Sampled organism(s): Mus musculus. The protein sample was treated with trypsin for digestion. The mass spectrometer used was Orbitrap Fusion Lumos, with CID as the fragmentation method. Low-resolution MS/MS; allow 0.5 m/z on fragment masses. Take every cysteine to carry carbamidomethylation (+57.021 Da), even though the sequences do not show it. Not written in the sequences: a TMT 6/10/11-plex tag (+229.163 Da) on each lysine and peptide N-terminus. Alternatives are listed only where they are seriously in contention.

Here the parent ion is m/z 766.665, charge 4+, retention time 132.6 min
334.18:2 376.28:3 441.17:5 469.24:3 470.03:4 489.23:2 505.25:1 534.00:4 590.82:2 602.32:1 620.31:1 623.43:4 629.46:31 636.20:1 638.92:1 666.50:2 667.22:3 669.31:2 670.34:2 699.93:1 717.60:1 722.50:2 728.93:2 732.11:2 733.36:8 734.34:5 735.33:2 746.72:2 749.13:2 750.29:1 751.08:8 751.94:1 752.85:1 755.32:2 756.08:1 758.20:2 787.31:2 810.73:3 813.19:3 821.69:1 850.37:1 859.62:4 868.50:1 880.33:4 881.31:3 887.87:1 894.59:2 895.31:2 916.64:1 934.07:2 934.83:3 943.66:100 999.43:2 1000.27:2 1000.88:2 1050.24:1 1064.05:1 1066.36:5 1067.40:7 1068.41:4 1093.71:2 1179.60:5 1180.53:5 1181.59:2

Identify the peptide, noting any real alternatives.
M(+15.99)AATLFGEIPYSTVHEALHNFLK, 99%

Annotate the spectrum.
376.28	y1
489.23	y2
629.46	y14^3
880.33	b6
894.59	y13^2
1066.36	b8
1179.60	b9